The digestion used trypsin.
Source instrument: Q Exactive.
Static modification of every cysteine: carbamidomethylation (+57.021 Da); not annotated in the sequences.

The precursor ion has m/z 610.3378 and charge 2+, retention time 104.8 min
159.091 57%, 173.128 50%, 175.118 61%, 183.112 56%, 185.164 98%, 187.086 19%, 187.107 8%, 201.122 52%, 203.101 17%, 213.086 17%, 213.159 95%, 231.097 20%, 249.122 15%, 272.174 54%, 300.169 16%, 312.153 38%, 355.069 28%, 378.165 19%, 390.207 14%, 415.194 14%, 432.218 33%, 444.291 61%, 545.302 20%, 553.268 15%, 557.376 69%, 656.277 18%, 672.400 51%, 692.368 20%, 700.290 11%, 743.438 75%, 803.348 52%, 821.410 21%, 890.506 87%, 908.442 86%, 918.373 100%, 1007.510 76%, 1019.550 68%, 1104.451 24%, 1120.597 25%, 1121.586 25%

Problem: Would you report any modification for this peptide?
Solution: None.

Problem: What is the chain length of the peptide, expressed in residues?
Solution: It has 11 residues.

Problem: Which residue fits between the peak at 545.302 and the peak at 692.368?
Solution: Gap: 147.066 | Match: phenylalanine (F) | Residue mass: 147.068

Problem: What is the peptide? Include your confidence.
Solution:
1) VLVSEFLGAER (0.99)

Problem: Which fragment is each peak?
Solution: [(175.118, "y1"), (185.164, "a2"), (213.159, "b2"), (415.194, "y4-NH3"), (432.218, "y4"), (545.302, "y5"), (692.368, "y6"), (821.410, "y7"), (908.442, "y8"), (1007.510, "y9"), (1120.597, "y10")]